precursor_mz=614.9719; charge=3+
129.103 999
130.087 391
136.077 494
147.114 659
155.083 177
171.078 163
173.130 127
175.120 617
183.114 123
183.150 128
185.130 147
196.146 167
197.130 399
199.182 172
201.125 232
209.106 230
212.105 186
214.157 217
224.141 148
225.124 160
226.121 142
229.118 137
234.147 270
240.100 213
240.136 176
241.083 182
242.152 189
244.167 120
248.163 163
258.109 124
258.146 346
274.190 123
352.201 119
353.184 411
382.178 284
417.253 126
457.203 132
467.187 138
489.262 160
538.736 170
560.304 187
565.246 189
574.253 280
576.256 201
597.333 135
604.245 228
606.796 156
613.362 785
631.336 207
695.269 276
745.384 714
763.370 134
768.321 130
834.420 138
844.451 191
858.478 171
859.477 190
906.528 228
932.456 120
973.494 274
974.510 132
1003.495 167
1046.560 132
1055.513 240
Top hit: HAEEHHTAYAVYSLSK
Probability correct: 0.99
Chemical formula: C82H119N23O26; Theoretical neutral mass: 1841.8697 Da; Mass error: +13.1 ppm; Bonds covered: 9 of 15; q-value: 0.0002; Organism: Rattus norvegicus; Neutral mass: 1841.894 Da
Marked peaks:
129.103 y1-18
147.114 y1
136.077 Y immonium
130.087 y1-17
574.253 b10^2
234.147 y2
209.106 b2
604.245 b5
576.256 a5
565.246 b10-18^2
538.736 b9^2
467.187 b4
597.333 y5
457.203 b8^2

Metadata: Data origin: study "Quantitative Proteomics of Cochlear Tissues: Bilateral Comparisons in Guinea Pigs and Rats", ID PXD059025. The study covers Rattus norvegicus and Cavia porcellus. Sample details: run type: fraction series; material: cochlea (whole tissue); health: healthy; extract: SDS-PAGE in-gel trypsin digest; fraction: gel slice 2. Peptides were generated by digestion with trypsin. Fragmentation: HCD; instrument: Q Exactive.